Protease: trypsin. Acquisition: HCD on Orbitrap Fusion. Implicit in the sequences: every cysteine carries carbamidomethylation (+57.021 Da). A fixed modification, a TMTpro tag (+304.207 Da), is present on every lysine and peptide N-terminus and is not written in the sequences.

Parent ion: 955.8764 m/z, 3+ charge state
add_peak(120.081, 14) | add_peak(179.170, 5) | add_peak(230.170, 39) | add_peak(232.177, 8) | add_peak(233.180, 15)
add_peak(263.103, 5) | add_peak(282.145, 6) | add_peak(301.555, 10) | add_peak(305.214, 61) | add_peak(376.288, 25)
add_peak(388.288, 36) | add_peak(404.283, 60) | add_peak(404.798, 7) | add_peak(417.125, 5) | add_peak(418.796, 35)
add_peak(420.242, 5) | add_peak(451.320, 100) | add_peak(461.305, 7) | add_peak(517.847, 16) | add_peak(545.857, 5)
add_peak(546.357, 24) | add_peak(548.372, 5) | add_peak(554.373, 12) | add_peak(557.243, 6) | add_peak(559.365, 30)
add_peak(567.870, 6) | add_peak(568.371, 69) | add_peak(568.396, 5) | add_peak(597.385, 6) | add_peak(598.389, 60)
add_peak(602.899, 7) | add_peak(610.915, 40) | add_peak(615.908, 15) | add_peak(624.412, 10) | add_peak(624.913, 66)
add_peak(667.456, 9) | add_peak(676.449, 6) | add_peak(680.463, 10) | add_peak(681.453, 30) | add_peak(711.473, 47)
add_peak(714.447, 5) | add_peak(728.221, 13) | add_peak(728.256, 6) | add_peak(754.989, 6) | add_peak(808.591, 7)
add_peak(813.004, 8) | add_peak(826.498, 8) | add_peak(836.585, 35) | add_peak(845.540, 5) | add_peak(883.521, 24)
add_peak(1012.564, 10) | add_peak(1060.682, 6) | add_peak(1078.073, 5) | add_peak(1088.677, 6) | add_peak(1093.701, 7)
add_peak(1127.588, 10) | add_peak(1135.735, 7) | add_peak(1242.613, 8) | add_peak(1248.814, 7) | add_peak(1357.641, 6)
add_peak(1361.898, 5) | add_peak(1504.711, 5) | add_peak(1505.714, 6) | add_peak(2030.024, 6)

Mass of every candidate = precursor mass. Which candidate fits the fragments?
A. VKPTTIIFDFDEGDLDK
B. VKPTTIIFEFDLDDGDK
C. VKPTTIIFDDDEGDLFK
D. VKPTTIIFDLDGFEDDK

Select C (VKPTTIIFDDDEGDLFK).

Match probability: 99%
Peaks accounted for:
immonium F	120.081
internal-FD	263.103
tag ion	305.214
a1	376.288
b1	404.283
internal-DDEG	417.125
b2²⁺	418.796
y1	451.320
b4²⁺	517.847
b5-H2O²⁺	559.365
b5²⁺	568.371
y2	598.389
b6-H2O²⁺	615.908
b6²⁺	624.913
b7²⁺	681.453
y3	711.473
b8²⁺	754.989
a2	808.591
y4	826.498
b2	836.585
y5	883.521
y6	1012.564
b14²⁺	1078.073
y7	1127.588
b5	1135.735
y8	1242.613
b6	1248.814
y9	1357.641
b7	1361.898
y10	1504.711
y10 iso1	1505.714
y15	2030.024